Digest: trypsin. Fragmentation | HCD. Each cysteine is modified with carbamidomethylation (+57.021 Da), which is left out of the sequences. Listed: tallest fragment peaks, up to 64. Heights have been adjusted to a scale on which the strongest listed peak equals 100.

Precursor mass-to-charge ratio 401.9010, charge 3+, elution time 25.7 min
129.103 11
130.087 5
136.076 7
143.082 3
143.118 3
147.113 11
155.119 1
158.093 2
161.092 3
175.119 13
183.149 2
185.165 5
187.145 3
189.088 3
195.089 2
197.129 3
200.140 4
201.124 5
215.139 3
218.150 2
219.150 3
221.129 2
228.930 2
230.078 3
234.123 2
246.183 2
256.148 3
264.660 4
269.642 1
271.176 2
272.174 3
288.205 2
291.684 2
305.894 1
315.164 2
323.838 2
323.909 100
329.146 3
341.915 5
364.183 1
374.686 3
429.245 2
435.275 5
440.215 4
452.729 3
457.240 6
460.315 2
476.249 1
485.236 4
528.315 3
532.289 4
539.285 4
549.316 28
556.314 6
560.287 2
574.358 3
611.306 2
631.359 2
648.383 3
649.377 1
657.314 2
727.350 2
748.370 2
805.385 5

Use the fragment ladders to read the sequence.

Neutral mass 1202.681 Da (precursor m/z 401.9010, 3+).

We read the y series from the C-terminus, starting from water plus a proton (19.018):
y1 175.119: +156.101 = R
y2 288.205: +113.086 = L/I
y3 435.275: +147.070 = F
y4 549.316: +114.041 = N
y5 648.383: +99.067 = V
Final y -> MH+: 555.31 = a stretch that the mass alone does not identify

b series from the N-terminal end, starting value H+ (1.007):
b? 457.240: +456.233 = a stretch that the mass alone does not identify
b? 556.314: +99.074 = V

That gives [gap 456.233]VVNFLR; these steps do not settle the rest. Read L as L or I.

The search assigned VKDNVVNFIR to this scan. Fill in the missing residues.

Gap 456.233 -> VKDN (456.233)
Total: 1202.677 Da calculated, 1202.681 Da from the precursor.

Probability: 99%
Assignments:
175.119: y1 +R
288.205: y2 +I
435.275: y3 +F
549.316: y4 +N
648.383: y5 +V
457.240: b4
556.314: b5 +V
158.093: y1-NH3
271.176: y2-NH3
532.289: y4-NH3
631.359: y5-NH3
440.215: b4-NH3
539.285: b5-NH3
429.245: a4
528.315: a5
329.146: DNV internal